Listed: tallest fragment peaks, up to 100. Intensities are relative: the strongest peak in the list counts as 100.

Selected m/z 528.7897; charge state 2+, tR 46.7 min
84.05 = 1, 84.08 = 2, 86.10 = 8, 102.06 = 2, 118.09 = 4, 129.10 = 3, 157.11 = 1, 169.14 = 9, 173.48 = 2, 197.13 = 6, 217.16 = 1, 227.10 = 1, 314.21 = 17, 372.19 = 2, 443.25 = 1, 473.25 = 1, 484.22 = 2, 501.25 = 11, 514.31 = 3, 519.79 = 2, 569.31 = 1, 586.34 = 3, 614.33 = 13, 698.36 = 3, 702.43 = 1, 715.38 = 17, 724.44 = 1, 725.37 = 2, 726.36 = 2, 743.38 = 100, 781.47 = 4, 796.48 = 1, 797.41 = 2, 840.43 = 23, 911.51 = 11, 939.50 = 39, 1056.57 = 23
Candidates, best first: {"RQSELEPVV": "99%"}
Modifications: none | Chemical formula: C45H77N13O16 | Theoretical neutral mass: 1055.5611 Da | Matched intensity: 86% | Cleavages seen: 5 of 8 | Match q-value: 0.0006 | From protein: Putative E3 ubiquitin-protein ligase UBR7 (UBR7, Q8N806) | Organism: Homo sapiens
Peak labels: Imm-E-H2O at 84.05; Imm-L/I at 86.10; Imm-E at 102.06; y1 at 118.09; internal PV-CO at 169.14; internal PV at 197.13; y2 at 217.16; internal EP at 227.10; y3 at 314.21; b6^2+ at 372.19; y4 at 443.25; a4 at 473.25; b4-NH3 at 484.22; b4 at 501.25; precursor-H2O^2+ at 519.79; a5 at 586.34; b5 at 614.33; a6 at 715.38; b6-H2O at 725.37; b6-NH3 at 726.36; b6 at 743.38; b7 at 840.43; a8 at 911.51; b8 at 939.50

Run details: The sample originates from Homo sapiens. The study characterises the HLA class I immunopeptidome of an Ewing sarcoma cell line expressing HLA-A*02:01 to find presented epitopes of the tumour-associated antigen LOXHD1. Cells were analysed before and after interferon gamma exposure, and the eluted peptides were fractionated into pools before LC-MS. Sample conditions: run type: fraction series; strain: SK-N-MC expressing HLA-A*02:01; material: cells; health: Ewing sarcoma; treatment: untreated; extract: HLA class I peptides (bb7.2 immunoprecipitation); fraction: 7. There was no protease digestion in this experiment. The mass spectrometer was Orbitrap Fusion.